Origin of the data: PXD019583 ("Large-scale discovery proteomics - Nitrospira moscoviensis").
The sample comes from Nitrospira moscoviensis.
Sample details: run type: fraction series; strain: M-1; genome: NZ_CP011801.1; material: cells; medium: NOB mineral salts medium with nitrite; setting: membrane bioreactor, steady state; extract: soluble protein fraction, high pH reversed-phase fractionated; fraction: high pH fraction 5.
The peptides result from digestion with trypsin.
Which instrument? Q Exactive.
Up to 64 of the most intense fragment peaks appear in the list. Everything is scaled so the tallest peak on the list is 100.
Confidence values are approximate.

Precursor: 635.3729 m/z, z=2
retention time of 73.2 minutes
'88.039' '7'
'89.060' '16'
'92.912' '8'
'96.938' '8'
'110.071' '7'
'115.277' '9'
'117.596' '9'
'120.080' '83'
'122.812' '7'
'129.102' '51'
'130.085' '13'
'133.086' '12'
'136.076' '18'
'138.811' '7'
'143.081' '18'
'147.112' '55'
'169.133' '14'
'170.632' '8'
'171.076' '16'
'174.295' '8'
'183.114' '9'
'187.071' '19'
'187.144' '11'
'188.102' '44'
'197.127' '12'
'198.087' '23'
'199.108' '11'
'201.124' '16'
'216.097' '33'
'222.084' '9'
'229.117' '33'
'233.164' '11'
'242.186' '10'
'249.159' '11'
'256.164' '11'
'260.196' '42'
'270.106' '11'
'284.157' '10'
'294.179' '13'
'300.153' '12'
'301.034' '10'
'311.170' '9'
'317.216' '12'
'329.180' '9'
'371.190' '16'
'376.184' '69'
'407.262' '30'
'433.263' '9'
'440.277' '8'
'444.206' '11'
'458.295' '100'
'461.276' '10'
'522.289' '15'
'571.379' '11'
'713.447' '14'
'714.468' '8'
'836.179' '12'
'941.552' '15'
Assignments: 88.04 (imm. D), 129.10 (y1-H2O), 130.09 (y1-NH3), 147.11 (y1), 188.10 (a2), 198.09 (b2-H2O), 216.10 (b2), 242.19 (y2-H2O), 256.16 (int LAA), 260.20 (y2), 300.15 (int DLA), 311.17 (b3-H2O), 329.18 (b3), 371.19 (int DLAA), 444.21 (b4), 458.30 (y4), 571.38 (y5), 713.45 (y7)
Call: NTLDLAAIPTLK
Match confidence: near certain, 99%
Protein match: Phospho-2-dehydro-3-deoxyheptonate aldolase (aroF, A0A0K2G860) | Residues: 248-259 | Observed mass: 1268.731 Da | Residues whose order the peaks leave open: N1-T2, P9-T10